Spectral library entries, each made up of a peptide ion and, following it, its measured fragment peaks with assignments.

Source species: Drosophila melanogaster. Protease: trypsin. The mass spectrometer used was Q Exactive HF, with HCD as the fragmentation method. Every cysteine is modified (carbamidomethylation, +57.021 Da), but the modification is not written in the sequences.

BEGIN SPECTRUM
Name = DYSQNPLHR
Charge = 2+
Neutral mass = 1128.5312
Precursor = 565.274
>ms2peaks
84.045 | 9.95 [immonium Q-NH3]
84.082 | 13.79
86.097 | 28.39 [immonium L/I]
101.072 | 7.90 [immonium Q]
110.072 | 18.87 [immonium H]
120.081 | 9.31
129.103 | 20.20
130.087 | 8.23
136.076 | 64.06 [immonium Y]
147.113 | 21.89
175.120 | 36.57 [y1]
180.103 | 13.76
204.135 | 22.53
213.033 | 12.78
216.098 | 16.16 [internal-SQ]
218.653 | 15.77
218.680 | 33.45
219.151 | 9.71
233.093 | 13.20
247.144 | 14.10
248.147 | 15.34
251.103 | 100.00 [a2]
279.098 | 35.57 [b2]
312.178 | 11.99 [y2]
317.219 | 25.54
318.222 | 26.95
345.185 | 13.54
348.120 | 7.52 [b3-H2O]
416.988 | 5.52
426.228 | 7.73 [y7++]
432.248 | 4.57
494.232 | 8.21
522.316 | 56.98 [y4]
593.296 | 7.43
619.337 | 8.21 [y5-NH3]
636.358 | 37.70 [y5]
764.419 | 17.29 [y6]
807.449 | 10.15
834.422 | 4.59 [y7-NH3]
851.451 | 33.33 [y7]
END SPECTRUM
Certainty: 99%